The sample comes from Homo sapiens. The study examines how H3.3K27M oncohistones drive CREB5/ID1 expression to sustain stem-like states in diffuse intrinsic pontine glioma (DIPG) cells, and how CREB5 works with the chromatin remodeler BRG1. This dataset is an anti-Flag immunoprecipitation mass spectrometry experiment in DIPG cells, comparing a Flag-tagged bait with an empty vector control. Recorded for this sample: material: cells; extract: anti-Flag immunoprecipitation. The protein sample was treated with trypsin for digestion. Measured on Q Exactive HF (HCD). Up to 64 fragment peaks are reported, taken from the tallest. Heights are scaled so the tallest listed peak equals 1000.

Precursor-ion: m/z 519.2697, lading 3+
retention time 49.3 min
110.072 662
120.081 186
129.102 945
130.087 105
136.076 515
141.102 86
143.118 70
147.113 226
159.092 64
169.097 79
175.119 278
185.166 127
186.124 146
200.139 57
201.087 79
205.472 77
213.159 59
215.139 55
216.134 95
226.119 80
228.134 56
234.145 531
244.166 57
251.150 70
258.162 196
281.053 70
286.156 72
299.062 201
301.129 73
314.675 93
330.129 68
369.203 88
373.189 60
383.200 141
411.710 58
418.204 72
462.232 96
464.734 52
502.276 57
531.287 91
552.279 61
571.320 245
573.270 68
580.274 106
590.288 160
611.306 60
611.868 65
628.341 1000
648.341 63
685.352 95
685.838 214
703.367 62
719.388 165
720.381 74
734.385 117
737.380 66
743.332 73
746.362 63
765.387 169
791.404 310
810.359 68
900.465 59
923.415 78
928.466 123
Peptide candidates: unknown
Precursor neutral mass: 1554.787 Da